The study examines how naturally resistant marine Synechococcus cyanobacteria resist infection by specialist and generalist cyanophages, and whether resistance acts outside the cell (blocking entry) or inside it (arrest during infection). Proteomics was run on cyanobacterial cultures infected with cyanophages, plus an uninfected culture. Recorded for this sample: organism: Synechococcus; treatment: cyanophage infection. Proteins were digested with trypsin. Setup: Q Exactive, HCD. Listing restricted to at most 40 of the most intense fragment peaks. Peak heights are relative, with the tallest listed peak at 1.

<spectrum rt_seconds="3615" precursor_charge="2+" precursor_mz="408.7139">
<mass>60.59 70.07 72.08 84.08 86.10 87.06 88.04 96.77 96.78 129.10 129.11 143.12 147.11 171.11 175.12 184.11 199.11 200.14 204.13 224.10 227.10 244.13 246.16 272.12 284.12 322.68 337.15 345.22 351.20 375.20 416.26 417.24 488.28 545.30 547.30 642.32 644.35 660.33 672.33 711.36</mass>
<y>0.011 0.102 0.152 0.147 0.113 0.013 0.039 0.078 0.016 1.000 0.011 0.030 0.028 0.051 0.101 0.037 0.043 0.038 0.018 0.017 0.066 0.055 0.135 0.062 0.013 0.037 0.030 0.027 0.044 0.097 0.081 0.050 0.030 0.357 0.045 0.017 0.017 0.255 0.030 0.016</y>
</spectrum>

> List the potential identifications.
[Carbamidomethyl]-VDGLEAR (probable)

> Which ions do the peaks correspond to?
a1	129.10
y5	545.30
y6	660.33
imm V	72.08
y2	246.16
imm L/I	86.10
y1	175.12
y3	375.20
b2	272.12
a2	244.13
internal-GL	171.11
imm D	88.04
y4	488.28
internal-GL-CO	143.12
imm R	129.11

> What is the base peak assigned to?
That's a1 at m/z 129.10, in other words the first residue (V), charge 1+, minus CO.